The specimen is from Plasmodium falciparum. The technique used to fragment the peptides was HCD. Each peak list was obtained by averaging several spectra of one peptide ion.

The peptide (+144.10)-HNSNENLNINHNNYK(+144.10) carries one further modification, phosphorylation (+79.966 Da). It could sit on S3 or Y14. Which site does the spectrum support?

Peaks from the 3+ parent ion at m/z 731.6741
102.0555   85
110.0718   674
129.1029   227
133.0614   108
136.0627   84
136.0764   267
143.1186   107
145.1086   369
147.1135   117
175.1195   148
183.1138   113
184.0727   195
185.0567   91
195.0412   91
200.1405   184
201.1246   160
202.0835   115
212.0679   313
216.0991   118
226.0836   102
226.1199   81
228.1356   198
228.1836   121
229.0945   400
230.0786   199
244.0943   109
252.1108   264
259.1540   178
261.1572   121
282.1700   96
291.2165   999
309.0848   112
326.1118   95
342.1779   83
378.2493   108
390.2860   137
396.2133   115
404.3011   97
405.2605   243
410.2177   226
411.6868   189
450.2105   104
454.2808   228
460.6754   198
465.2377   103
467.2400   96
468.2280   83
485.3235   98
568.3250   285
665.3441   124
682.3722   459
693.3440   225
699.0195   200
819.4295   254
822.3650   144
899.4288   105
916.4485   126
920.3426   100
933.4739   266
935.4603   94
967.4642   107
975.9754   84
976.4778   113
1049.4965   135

Result: site S3, (+144.10)-HNS(+79.97)NENLNINHNNYK(+144.10). S3 fits y3 at 568.3250, y4 at 682.3722 and y6 at 933.4739; the alternative, Y14, fails to.

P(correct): 99%
Peak annotations: 102.0555 = E immonium, 110.0718 = H immonium, 136.0764 = Y immonium, 145.1086 = intact tag, 200.1405 = internal-NL-CO, 216.0991 = internal-NE-CO, 226.0836 = internal-NE-H2O, 228.1356 = internal-NL, 229.0945 = internal-NN, 244.0943 = internal-NE, 252.1108 = internal-NH, 282.1700 = b1, 291.2165 = y1, 342.1779 = internal-NLN, 396.2133 = b2, 410.2177 = y5^2, 411.6868 = b6-H3PO4^2, 454.2808 = y2, 460.6754 = b6^2, 465.2377 = b3-H3PO4, 467.2400 = y6^2, 468.2280 = b7-H3PO4^2, 568.3250 = y3, 665.3441 = y4-NH3, 682.3722 = y4, 699.0195 = parent-H3PO4^3, 819.4295 = y5, 822.3650 = b6-H3PO4, 916.4485 = y6-NH3, 920.3426 = b6, 933.4739 = y6, 1049.4965 = b8-H3PO4